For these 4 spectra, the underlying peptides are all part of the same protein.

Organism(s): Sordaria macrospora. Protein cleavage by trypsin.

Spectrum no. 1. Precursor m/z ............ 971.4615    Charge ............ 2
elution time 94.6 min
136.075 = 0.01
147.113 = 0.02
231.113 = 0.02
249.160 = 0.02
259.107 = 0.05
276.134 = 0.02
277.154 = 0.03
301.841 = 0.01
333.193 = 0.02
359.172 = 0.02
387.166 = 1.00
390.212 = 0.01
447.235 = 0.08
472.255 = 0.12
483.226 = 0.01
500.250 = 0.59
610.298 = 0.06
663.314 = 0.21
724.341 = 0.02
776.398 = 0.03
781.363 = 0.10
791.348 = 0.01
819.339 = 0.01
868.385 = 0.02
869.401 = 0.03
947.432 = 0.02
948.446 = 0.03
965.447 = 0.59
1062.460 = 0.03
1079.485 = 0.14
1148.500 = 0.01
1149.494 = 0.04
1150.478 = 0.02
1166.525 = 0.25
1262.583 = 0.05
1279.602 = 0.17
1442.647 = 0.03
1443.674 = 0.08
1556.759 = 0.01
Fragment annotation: 136.075: Imm-Y, 147.113: y1, 231.113: a2, 249.160: LY-CO internal, 259.107: b2, 276.134: FQ internal, 277.154: LY internal, 333.193: y2, 359.172: a3, 387.166: b3, 390.212: y3, 447.235: y4, 472.255: a4, 483.226: y9^2, 500.250: b4, 610.298: y5, 663.314: b5, 724.341: y6, 776.398: b6, 781.363: y7, 868.385: y8, 947.432: y9-H2O, 965.447: y9, 1062.460: y10-NH3, 1079.485: y10, 1148.500: y11-H2O, 1149.494: y11-NH3, 1166.525: y11, 1262.583: y12-NH3, 1279.602: y12
Hits:
1. [Gln->pyro-Glu]-QFQLYLSNPSGNYGGWK, probability 0.99

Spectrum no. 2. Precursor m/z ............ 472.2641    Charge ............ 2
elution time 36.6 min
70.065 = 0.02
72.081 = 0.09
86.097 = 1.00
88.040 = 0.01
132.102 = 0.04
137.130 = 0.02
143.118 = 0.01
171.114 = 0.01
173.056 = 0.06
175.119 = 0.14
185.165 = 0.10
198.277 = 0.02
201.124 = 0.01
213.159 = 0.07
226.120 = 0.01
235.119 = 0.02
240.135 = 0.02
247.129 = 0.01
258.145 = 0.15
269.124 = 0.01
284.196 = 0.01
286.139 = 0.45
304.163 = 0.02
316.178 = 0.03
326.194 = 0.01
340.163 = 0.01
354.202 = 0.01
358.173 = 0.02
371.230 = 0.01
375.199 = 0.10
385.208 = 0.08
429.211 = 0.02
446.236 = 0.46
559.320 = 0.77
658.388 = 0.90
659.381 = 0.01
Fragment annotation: 72.081: Imm-V, 86.097: Imm-L/I, 88.040: a1, 143.118: GI-CO internal, 171.114: GI internal, 173.056: b2, 175.119: y1, 185.165: IV-CO internal, 213.159: IV internal, 258.145: a3, 284.196: VLA internal, 286.139: b3, 304.163: y2, 358.173: y3-NH3, 375.199: y3, 385.208: b4, 429.211: y4-NH3, 446.236: y4, 559.320: y5, 658.388: y6
Hits:
1. DGIVLAAER, probability 0.99

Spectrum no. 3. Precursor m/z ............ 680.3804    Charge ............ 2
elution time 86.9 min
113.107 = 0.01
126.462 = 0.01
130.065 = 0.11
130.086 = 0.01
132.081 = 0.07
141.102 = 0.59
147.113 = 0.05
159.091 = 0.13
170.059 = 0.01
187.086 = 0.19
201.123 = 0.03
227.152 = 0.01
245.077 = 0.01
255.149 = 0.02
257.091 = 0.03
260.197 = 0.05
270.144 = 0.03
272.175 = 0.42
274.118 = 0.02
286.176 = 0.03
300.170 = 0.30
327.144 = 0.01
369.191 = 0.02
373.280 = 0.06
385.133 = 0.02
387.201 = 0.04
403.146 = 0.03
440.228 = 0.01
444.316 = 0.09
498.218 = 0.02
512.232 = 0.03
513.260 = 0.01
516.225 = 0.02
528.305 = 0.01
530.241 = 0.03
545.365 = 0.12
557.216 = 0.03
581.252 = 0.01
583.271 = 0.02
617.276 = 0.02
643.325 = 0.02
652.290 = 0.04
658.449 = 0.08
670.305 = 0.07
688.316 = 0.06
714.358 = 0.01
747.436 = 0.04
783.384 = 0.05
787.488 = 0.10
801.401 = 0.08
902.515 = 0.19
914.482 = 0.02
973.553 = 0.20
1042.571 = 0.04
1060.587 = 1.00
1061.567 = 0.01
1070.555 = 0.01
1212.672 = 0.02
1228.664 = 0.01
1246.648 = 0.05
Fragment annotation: 130.086: y1-NH3, 147.113: y1, 159.091: Imm-W, 245.077: DE internal, 260.197: y2, 272.175: a2, 274.118: WS internal, 286.176: ITA internal, 300.170: b2, 369.191: b3-H2O, 373.280: y3, 387.201: b3, 403.146: SADE internal, 440.228: b4-H2O, 444.316: y4, 545.365: y5, 658.449: y6, 787.488: y7, 902.515: y8, 973.553: y9, 1042.571: y10-H2O, 1060.587: y10, 1228.664: y11-H2O
Hits:
1. LWSADEITALLK, probability 0.99

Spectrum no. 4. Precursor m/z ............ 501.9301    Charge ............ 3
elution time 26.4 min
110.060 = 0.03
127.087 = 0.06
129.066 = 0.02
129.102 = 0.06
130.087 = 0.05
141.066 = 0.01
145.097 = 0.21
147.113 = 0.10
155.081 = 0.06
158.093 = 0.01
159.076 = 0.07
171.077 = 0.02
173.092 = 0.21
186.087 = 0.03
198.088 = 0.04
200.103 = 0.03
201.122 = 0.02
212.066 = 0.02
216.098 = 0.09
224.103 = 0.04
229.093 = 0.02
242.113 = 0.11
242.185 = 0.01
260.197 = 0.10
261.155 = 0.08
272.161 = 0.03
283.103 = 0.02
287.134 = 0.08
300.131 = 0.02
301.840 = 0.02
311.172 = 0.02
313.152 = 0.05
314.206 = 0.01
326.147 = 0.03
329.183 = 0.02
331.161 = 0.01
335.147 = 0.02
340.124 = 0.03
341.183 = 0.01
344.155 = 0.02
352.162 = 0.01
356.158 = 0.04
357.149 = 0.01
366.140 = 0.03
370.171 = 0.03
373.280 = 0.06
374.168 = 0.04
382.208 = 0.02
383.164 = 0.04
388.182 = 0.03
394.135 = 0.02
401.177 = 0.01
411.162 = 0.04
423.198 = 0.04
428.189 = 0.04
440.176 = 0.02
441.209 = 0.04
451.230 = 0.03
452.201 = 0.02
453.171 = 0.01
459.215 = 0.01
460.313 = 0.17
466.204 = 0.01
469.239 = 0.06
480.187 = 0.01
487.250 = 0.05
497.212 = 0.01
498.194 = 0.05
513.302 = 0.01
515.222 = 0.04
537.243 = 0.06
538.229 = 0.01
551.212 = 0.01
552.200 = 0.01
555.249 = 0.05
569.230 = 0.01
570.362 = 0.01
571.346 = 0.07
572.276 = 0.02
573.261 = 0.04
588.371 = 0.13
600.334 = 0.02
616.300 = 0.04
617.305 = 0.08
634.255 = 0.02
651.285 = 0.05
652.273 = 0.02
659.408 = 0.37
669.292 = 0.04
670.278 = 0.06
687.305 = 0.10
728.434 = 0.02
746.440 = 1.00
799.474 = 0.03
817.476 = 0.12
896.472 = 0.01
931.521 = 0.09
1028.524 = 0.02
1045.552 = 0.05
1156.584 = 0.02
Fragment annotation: 129.066: AG internal, 129.102: y1-H2O, 130.087: y1-NH3, 141.066: SA-H2O internal, 145.097: a2, 147.113: y1, 155.081: b2-H2O, 158.093: AN-CO internal, 159.076: SA internal, 173.092: b2, 186.087: AN internal, 198.088: QS-H2O internal, 200.103: AQ internal, 201.122: SL internal, 216.098: QS internal, 229.093: NN internal, 242.113: b3-H2O, 242.185: y2-H2O, 260.197: y2, 287.134: SAQ internal, 300.131: ANN internal, 311.172: QSL-H2O internal, 313.152: b4-H2O, 314.206: SLL internal, 329.183: QSL internal, 331.161: b4, 344.155: NASA internal, 357.149: GANN internal, 370.171: b5-H2O, 373.280: y3, 374.168: SAQS internal, 388.182: b5, 441.209: b6-H2O, 459.215: b6, 460.313: y4, 555.249: b7-H2O, 570.362: y5-H2O, 571.346: y5-NH3, 573.261: b7, 588.371: y5, 659.408: y6, 669.292: b8-H2O, 670.278: b8-NH3, 687.305: b8, 728.434: y7-H2O, 746.440: y7, 817.476: y8, 931.521: y9, 1156.584: y12-NH3
Hits:
1. ATSAGANNASAQSLLK, probability 0.99

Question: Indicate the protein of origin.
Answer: Proteasome subunit alpha type (SMACR_06967, A0A8S8ZLQ7).

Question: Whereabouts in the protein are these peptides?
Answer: DGIVLAAER (41-49), QFQLYLSNPSGNYGGWK (144-160), ATSAGANNASAQSLLK (161-176), LWSADEITALLK (227-238).

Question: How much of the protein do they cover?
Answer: The peptides include 54 of the 251 residues of the protein (22%).